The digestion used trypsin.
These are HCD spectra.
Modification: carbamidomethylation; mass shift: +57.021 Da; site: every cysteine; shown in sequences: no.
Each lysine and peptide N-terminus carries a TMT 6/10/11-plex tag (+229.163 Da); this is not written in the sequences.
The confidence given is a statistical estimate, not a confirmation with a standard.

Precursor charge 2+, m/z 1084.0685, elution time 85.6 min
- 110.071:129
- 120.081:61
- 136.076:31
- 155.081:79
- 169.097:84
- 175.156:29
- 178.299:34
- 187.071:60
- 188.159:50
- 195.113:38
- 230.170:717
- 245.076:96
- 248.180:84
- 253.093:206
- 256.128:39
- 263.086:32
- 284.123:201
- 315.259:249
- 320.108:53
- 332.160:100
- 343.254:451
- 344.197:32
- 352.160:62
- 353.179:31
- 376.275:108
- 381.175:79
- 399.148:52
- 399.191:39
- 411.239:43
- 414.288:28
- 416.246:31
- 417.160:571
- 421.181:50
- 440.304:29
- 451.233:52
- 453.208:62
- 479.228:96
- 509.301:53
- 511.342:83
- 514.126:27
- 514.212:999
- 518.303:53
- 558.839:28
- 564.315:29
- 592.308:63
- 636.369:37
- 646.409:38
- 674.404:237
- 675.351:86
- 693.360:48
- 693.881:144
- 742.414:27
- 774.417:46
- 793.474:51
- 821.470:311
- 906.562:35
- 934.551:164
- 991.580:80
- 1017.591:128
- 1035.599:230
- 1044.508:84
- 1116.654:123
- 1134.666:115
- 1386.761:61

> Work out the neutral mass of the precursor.
Result 2166.122 Da; calc: (m/z − 1.00728) × 2.

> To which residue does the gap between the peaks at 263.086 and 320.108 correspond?
Measured gap 57.022 versus residue mass 57.021: a match to glycine (G).

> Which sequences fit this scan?
IPAYFITVHDPAVPPGED
Est. probability: 99%

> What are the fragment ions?
110.071: imm H, 120.081: imm F, 136.076: imm Y, 155.081: internal PG, 169.097: internal PA, 187.071: internal GE, 195.113: internal PP, 230.170: whole tag, 245.076: y2-H2O, 253.093: internal HD, 263.086: y2, 284.123: internal DPA, 315.259: a1, 320.108: y3, 332.160: internal PAY, 343.254: b1, 352.160: internal VHD, 381.175: internal PPGE, 399.148: y4-H2O, 417.160: y4, 421.181: internal HDPA, 440.304: b2, 453.208: internal TVHD, 479.228: internal PAYF, 511.342: b3, 514.212: y5, 592.308: internal PAYFI, 636.369: b9 2+, 646.409: a4, 674.404: b4, 693.360: internal PAYFIT, 693.881: b10 2+, 742.414: b11 2+, 793.474: a5, 821.470: b5, 906.562: a6, 934.551: b6, 1017.591: b7-H2O, 1035.599: b7, 1116.654: b8-H2O, 1134.666: b8, 1386.761: b10

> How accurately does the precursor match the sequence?
The error is +1.1 ppm relative to the theoretical m/z of 1084.0673.